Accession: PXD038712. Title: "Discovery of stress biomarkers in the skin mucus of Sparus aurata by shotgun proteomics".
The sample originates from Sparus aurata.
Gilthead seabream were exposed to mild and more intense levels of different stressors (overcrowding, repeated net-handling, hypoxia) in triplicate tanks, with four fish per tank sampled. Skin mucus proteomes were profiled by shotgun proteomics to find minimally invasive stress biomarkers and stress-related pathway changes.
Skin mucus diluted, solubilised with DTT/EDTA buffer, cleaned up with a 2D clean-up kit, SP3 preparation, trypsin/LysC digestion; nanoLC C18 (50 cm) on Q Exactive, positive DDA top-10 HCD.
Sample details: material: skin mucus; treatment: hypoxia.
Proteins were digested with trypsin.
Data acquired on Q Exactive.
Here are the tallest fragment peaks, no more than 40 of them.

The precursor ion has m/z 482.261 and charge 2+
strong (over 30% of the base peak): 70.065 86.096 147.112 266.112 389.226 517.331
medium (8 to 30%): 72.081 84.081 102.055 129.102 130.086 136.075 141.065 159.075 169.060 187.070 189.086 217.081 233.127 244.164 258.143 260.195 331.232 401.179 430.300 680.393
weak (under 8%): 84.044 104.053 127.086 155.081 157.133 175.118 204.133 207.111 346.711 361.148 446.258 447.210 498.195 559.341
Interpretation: EGPYSVAIK
P(correct): 0.99
Modifications: none
Bond coverage: 7 of 8
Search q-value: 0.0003
Source protein: Filamin B (FLNB, A0A671XTP3)
Residues the ladder does not order: E1-G2
Identified fragments:
| m/z | ion |
|---|---|
| 70.065 | imm(P) |
| 72.081 | imm(V) |
| 84.044 | imm(E-18) |
| 84.081 | imm(K-17) |
| 86.096 | imm(L/I) |
| 102.055 | a1 |
| 127.086 | int. GP-28 |
| 129.102 | y1-18 |
| 130.086 | y1-17 |
| 136.075 | imm(Y) |
| 147.112 | y1 |
| 155.081 | int. GP |
| 159.075 | a2 |
| 169.060 | b2-18 |
| 187.070 | b2 |
| 258.143 | int. SVA |
| 260.195 | y2 |
| 266.112 | b3-18 |
| 331.232 | y3 |
| 389.226 | y7^2 |
| 430.300 | y4 |
| 517.331 | y5 |
| 680.393 | y6 |